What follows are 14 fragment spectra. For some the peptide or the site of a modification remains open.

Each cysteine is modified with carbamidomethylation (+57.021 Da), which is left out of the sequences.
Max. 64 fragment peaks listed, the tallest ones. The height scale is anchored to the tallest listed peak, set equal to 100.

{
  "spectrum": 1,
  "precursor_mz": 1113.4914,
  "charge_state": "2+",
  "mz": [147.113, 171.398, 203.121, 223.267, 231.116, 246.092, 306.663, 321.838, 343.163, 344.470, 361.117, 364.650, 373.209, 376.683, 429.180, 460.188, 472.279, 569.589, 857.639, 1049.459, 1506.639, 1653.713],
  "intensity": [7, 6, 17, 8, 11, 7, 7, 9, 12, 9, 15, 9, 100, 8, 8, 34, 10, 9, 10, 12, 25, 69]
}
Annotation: 147.113 [y1+], 373.209 [y3+], 472.279 [y4+], 1506.639 [y13+], 1653.713 [y14+], 231.116 [b2+], 460.188 [b4+], 203.121 [a2+], 246.092 [internal-MN], 343.163 [internal-NDI], 361.117 [internal-MND]
Sequence: VMNDIFEDENTESTEVPEK, probability 0.90

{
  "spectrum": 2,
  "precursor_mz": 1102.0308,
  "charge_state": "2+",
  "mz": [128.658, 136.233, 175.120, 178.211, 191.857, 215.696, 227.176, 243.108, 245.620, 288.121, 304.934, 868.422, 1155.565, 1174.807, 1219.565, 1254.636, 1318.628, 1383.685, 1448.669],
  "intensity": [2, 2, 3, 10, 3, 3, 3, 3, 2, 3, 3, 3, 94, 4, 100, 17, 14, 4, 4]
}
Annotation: 175.120 [y1+], 1219.565 [y10+], 1318.628 [y11+], 227.176 [b2+], 1155.565 [y10-CH4SO+], 1254.636 [y11-CH4SO+], 868.422 [b8-NH3+], 243.108 [internal-NQ], 288.121 [internal-SEA]
Sequence: ILSEANQEVPEELEQM(ox)ATR, probability 0.60

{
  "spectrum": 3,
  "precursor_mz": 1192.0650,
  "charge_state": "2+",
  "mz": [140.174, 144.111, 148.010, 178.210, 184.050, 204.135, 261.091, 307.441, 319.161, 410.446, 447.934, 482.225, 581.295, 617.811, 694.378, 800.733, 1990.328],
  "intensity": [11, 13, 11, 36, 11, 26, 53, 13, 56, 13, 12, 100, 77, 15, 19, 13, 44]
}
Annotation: 204.135 [y2+], 319.161 [y3+], 482.225 [y4+], 581.295 [y5+], 694.378 [y6+], 261.091 [b2+]
Sequence: MEVSGPQGYENQLQQIVYDGK, probability 0.90

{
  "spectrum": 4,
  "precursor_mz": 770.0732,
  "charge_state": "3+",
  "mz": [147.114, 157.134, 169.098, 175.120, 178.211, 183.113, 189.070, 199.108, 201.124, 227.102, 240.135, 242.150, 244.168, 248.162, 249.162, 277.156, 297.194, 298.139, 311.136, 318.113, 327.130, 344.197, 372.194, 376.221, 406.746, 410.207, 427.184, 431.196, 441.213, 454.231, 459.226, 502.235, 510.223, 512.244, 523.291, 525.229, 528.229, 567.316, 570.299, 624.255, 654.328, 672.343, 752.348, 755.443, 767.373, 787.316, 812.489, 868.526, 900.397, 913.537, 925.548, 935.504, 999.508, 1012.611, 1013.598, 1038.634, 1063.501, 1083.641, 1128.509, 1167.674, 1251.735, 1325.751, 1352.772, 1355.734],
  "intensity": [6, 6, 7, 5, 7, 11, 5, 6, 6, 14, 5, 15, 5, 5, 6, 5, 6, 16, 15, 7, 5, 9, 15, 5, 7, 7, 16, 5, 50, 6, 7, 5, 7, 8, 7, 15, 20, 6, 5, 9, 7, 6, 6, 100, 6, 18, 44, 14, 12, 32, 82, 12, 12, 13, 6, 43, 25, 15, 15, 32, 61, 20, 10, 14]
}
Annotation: 147.114 [y1+], 812.489 [y7+], 406.746 [y7++], 913.537 [y8+], 1012.611 [y9+], 1083.641 [y10+], 1251.735 [y12+], 1352.772 [y13+], 372.194 [b3+], 459.226 [b4+], 441.213 [b4-H2O+], 512.244 [b5-H2O+], 344.197 [a3+], 240.135 [internal-PAA], 242.150 [internal-AAV], 298.139 [internal-APE], 427.184 [internal-PEAE], 454.231 [internal-PNIE], 528.229 [internal-PEAET], 567.316 [internal-PNIEL]
Sequence: (pyro)-QFISAPEAETPAAVTPNIELVK, probability 0.90

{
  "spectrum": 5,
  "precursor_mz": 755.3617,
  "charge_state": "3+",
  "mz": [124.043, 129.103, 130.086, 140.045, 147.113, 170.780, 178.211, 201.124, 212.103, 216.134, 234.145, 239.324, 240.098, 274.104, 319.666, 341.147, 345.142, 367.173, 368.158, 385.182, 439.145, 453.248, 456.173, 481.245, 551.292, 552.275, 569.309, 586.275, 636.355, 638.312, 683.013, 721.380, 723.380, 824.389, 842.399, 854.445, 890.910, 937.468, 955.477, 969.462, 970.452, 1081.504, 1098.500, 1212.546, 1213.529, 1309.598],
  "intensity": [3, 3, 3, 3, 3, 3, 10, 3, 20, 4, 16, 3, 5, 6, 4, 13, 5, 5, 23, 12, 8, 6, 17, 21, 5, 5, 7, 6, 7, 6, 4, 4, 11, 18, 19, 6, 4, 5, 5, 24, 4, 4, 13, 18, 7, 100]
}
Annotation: 147.113 [y1+], 234.145 [y2+], 636.355 [y6+], 723.380 [y7+], 854.445 [y8+], 969.462 [y9+], 1098.500 [y10+], 1212.546 [y11+], 1309.598 [y12+], 385.182 [b3+], 569.309 [b5+], 842.399 [b8+], 955.477 [b9+], 129.103 [y1-H2O+], 130.086 [y1-NH3+], 216.134 [y2-H2O+], 240.098 [b2-NH3+], 367.173 [b3-H2O+], 368.158 [b3-NH3+], 481.245 [b4-NH3+], 551.292 [b5-H2O+], 552.275 [b5-NH3+], 824.389 [b8-H2O+], 937.468 [b9-H2O+], 201.124 [internal-IS], 212.103 [internal-PN], 274.104 [internal-SAD], 341.147 [internal-PNE], 345.142 [internal-ASAD], 456.173 [internal-PNED]
Sequence: QQQIASADLPNEDMSTSTISK, probability 0.99

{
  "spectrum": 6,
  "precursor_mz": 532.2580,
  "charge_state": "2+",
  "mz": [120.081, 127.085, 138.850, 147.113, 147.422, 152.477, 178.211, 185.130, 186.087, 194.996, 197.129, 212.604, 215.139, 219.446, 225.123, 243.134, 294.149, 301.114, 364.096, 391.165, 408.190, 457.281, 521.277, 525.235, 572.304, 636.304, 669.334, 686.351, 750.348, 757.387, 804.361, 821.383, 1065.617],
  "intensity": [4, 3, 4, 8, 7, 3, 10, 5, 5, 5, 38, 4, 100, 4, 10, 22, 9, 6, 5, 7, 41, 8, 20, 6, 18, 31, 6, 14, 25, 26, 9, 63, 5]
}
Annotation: 147.113 [y1+], 294.149 [y2+], 408.190 [y3+], 521.277 [y4+], 636.304 [y5+], 750.348 [y6+], 821.383 [y7+], 243.134 [b2+], 391.165 [y3-NH3+], 457.281 [y4-CH4SO+], 572.304 [y5-CH4SO+], 686.351 [y6-CH4SO+], 757.387 [y7-CH4SO+], 804.361 [y7-NH3+], 225.123 [b2-H2O+], 525.235 [b5-H2O+], 215.139 [a2+], 185.130 [internal-LA], 186.087 [internal-AN], 301.114 [internal-AND]
Sequence: ELANDINM(ox)K, probability 0.99

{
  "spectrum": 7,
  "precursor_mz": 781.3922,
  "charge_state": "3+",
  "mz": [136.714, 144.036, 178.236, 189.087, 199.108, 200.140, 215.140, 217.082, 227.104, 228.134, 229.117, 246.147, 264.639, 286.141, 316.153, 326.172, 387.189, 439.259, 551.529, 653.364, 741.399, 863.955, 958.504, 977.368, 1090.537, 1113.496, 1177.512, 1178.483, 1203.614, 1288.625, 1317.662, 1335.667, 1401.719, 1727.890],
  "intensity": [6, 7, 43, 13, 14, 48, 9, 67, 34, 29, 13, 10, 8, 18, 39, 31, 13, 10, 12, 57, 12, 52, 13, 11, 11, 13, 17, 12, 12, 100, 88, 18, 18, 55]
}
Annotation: 1288.625 [y11+], 1401.719 [y12+], 863.955 [y15++], 217.082 [b2+], 316.153 [b3+], 387.189 [b4+], 189.087 [a2+], 326.172 [internal-PEV], 439.259 [internal-PEVL]
Sequence: SEVAQTPEVLPEVTKEDVDEK, probability 0.90

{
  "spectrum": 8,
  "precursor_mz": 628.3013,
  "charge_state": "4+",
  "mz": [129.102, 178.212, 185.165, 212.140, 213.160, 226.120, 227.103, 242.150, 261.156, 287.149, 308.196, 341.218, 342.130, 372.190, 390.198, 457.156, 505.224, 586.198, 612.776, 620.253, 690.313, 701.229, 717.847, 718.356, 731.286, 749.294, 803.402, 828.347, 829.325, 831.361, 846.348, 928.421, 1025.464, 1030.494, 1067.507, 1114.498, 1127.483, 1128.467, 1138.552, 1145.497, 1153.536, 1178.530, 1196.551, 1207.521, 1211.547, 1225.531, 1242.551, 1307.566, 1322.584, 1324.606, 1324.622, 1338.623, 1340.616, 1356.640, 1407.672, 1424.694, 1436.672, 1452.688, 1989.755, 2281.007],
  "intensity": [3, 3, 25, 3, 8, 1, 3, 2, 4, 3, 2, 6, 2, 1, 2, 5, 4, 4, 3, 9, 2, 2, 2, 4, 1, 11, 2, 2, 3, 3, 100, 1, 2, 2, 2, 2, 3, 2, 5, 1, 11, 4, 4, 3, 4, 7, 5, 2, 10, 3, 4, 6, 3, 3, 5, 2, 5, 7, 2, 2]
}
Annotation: 261.156 [y2+], 390.198 [y3+], 505.224 [y4+], 620.253 [y5+], 749.294 [y6+], 846.348 [y7+], 1153.536 [y10+], 213.160 [b2+], 341.218 [b3+], 129.102 [y1-H2O+], 372.190 [y3-H2O+], 731.286 [y6-H2O+], 829.325 [y7-NH3+], 2281.007 [y19-NH3+], 1340.616 [b11-NH3+], 185.165 [a2+], 227.103 [internal-PE], 242.150 [internal-IQ], 308.196 [internal-PPL], 342.130 [internal-PED], 457.156 [internal-PEDD], 586.198 [internal-PEDDE]
Sequence: VIQWATYHKDDPPLPEDDENK, probability 0.90

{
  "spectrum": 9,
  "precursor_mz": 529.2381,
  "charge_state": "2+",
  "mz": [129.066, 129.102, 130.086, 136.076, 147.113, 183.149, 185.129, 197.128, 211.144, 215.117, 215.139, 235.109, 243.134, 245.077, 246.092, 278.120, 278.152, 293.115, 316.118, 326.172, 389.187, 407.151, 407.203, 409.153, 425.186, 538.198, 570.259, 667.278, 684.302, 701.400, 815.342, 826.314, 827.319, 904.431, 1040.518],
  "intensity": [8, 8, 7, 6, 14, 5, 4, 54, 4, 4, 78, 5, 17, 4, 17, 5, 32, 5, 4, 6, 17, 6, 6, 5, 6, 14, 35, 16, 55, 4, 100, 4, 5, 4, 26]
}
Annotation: 147.113 [y1+], 278.152 [y2+], 570.259 [y4+], 684.302 [y5+], 815.342 [y6+], 243.134 [b2+], 129.102 [y1-H2O+], 130.086 [y1-NH3+], 389.187 [y3-H2O+], 667.278 [y5-NH3+], 215.139 [a2+], 246.092 [internal-MN], 293.115 [internal-YE], 409.153 [internal-MNY], 538.198 [internal-MNYE], 136.076 [imm Y]
Sequence: EIMNYEMK, probability 0.99

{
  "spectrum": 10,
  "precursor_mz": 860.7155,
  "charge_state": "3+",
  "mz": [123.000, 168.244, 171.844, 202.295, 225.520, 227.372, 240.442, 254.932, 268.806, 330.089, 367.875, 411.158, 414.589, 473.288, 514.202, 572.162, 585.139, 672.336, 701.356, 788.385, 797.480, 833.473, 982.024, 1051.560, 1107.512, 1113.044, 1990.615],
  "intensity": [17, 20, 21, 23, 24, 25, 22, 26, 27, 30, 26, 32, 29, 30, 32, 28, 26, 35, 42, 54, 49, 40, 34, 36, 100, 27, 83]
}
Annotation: 701.356 [y7+], 788.385 [y8+], 1107.512 [y11+], 411.158 [b4+], 514.202 [b10-H2O++]
Sequence: DHASNMSQSSLESVSTMSGGDSLPR, probability 0.60

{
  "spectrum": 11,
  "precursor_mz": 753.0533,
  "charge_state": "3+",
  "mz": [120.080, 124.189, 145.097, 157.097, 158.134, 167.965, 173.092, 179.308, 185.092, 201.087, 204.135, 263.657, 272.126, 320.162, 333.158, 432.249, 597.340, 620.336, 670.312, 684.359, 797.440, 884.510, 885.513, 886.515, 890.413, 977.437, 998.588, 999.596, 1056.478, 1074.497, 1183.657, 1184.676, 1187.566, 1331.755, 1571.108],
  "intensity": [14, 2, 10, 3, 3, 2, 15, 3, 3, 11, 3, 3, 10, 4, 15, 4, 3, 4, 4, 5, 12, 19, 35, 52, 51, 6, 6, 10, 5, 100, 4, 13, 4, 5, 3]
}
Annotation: 890.413 [y8+], 977.437 [y9+], 1074.497 [y10+], 1187.566 [y11+], 201.087 [b2+], 272.126 [b3+], 684.359 [b7+], 797.440 [b8+], 1183.657 [b12+], 1056.478 [y10-H2O+], 173.092 [a2+], 157.097 [internal-PS-CO], 185.092 [internal-PS]
Sequence: AEAALEVLSSVIPSPTATDEEK, probability 0.90

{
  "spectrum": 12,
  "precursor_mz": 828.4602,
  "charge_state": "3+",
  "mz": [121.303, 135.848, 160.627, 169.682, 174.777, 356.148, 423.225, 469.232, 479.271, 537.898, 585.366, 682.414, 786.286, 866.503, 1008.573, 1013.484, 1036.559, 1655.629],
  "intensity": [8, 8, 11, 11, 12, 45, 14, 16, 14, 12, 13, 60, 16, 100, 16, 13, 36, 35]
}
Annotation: 585.366 [y5+], 682.414 [y6+], 866.503 [y8+], 1036.559 [b10+], 423.225 [b4-NH3+], 1008.573 [a10+], 356.148 [internal-PEE], 469.232 [internal-IPEE]
Sequence: DVKPESGPIIPEELLPSPPIDLK, probability 0.60

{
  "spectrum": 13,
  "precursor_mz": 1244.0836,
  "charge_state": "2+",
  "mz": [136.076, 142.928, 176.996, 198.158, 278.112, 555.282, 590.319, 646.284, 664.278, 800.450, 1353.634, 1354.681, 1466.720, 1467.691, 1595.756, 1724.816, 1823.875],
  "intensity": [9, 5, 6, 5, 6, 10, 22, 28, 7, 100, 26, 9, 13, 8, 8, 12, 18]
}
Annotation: 590.319 [y5+], 800.450 [y7+], 1353.634 [y11+], 1466.720 [y12+], 1595.756 [y13+], 1724.816 [y14+], 1823.875 [y15+], 646.284 [b6-H2O+], 278.112 [internal-YN], 555.282 [internal-PITQD], 136.076 [imm Y]
Sequence: EGSYNIVEEITCYEPITQDVK, probability 0.90

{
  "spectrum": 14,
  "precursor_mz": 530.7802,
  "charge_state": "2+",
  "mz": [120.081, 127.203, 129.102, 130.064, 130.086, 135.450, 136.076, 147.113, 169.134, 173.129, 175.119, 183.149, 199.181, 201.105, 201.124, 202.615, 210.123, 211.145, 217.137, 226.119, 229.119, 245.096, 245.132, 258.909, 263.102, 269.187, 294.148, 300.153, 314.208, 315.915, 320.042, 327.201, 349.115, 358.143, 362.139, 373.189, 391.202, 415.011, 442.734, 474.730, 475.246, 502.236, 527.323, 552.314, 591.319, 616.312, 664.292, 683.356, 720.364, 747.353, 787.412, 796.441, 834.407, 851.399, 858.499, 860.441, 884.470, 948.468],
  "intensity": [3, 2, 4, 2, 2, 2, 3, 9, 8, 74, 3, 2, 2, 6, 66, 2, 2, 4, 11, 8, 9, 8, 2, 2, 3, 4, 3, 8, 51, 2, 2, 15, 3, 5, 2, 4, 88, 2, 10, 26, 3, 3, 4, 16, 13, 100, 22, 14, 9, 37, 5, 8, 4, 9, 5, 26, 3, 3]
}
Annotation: 147.113 [y1+], 294.148 [y2+], 391.202 [y3+], 616.312 [y5+], 747.353 [y6+], 860.441 [y7+], 201.124 [b2+], 314.208 [b3+], 129.102 [y1-H2O+], 130.086 [y1-NH3+], 327.201 [y3-CH4SO+], 373.189 [y3-H2O+], 502.236 [y4-NH3+], 552.314 [y5-CH4SO+], 683.356 [y6-CH4SO+], 796.441 [y7-CH4SO+], 173.129 [a2+], 217.137 [internal-LM-CO], 226.119 [internal-PQ], 245.096 [internal-PM(ox)], 245.132 [internal-LM]
Sequence: SLLMPQPM(ox)K, probability 0.99

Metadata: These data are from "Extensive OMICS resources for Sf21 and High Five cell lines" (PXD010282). Species listed for the study: Spodoptera frugiperda and Trichoplusia ni. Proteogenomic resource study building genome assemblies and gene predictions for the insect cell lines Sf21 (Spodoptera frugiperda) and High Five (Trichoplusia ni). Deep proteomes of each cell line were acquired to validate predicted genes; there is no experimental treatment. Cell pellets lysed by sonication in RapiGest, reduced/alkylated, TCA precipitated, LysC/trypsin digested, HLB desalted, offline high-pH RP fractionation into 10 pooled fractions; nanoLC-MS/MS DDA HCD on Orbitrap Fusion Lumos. Proteolytic enzyme: trypsin. Fragments with a clear isotope pattern were recalculated as singly charged ions.